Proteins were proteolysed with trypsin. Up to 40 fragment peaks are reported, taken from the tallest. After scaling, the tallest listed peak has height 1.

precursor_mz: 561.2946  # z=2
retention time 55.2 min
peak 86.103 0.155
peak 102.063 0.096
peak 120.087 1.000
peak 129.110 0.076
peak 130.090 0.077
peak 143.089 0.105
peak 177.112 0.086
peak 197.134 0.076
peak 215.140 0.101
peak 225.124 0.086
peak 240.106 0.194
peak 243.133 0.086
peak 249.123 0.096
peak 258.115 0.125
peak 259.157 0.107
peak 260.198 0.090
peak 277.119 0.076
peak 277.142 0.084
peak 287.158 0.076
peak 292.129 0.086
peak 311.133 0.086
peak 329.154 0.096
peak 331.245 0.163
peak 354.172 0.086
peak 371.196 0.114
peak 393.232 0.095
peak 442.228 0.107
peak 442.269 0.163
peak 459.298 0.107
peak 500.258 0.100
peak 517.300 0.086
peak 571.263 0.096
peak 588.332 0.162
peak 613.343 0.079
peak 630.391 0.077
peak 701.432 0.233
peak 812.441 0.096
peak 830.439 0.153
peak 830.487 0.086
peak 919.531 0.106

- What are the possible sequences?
  SGFEIEQALK - near certain, 99%

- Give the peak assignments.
  130.090 -> y1-NH3 | 260.198 -> y2 | 292.129 -> b3 | 331.245 -> y3 | 371.196 -> int. IEQ | 442.228 -> int. IEQA | 442.269 -> y4-NH3 | 459.298 -> y4 | 588.332 -> y5 | 701.432 -> y6 | 812.441 -> y7-H2O | 830.439 -> y7